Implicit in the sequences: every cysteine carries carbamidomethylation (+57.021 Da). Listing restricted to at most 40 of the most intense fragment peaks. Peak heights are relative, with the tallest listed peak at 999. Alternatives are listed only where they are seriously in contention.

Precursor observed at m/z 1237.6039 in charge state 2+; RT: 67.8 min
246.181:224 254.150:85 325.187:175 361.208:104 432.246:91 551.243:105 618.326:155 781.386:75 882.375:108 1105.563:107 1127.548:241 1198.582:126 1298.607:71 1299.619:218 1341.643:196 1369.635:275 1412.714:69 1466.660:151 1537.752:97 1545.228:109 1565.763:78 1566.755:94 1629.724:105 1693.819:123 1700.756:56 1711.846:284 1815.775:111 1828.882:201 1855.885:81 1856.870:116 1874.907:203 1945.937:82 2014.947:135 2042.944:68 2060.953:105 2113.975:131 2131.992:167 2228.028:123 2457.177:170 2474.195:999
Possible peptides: no confident match
Neutral mass: 2473.193 Da

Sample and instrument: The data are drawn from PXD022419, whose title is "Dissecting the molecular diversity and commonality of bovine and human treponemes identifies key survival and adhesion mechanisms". Experimental condition: organism: Treponema phagedenis; material: cell pellet. Digestion was done with trypsin. Instrument | Q Exactive.